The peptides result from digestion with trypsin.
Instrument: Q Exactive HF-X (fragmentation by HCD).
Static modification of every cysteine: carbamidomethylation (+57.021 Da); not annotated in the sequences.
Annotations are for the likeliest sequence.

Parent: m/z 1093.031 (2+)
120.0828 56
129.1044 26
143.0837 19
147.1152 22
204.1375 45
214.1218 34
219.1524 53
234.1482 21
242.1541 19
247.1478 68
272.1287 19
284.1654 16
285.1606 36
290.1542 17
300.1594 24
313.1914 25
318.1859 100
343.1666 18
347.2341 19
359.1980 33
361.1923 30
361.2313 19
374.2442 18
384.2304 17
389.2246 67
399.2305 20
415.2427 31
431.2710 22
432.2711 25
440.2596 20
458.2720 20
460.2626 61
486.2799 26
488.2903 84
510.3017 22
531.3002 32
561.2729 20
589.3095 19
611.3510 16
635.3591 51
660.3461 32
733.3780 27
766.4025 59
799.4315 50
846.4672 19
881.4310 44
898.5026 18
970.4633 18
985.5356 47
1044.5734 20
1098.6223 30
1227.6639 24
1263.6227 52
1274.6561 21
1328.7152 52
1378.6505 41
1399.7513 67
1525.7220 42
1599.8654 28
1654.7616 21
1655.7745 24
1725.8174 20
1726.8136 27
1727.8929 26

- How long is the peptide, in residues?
  Number of residues: 22.

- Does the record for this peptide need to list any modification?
  No reportable modification.

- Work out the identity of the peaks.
  - y1+ +K, 147.1152
- y2+ +G, 204.1375
- y4+ +GI, 374.2442
- y5+ +G, 431.2710
- y6+ +G, 488.2903
- y7+ +F, 635.3591
- y8+ +M, 766.4025
- y9+ +D, 881.4310
- y13+, 1263.6227
- y14+ +D, 1378.6505
- y15+ +F, 1525.7220
- y16+ +E, 1654.7616
- y17+ +A, 1725.8174
- b2+ +FV, 247.1478
- b3+ +A, 318.1859
- b4+ +A, 389.2246
- b5+ +A, 460.2626
- b6+ +A, 531.3002
- b7+ +E, 660.3461
- y1-H2O+, 129.1044
- a2+, 219.1524
- a4+, 361.2313
- internal AA, 143.0837
- internal AAA, 214.1218
- internal VAA, 242.1541
- internal AAE, 272.1287
- internal AAAA, 285.1606
- internal VAAA, 313.1914
- internal AAAE, 343.1666
- imm(F), 120.0828
- y16+ 13C, 1655.7745
- y17+ 13C, 1726.8136

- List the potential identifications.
  #1 FVAAAAEFDGDPIDMFGGGIGK	0.99

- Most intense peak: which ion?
  Assignment for m/z 318.1859: b3+, i.e. the first 3 residues (FVA), charge 1+.

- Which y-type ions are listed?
  y1, y2, y4, y5, y6, y7, y8, y9, y13, y14, y15, y16 and y17.

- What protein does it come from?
  NADH-dependent alcohol dehydrogenase (CNY62_00410, A0A1D2LK50, Brochothrix thermosphacta), residues 104 to 125 (other genes whose proteins hold it: 1).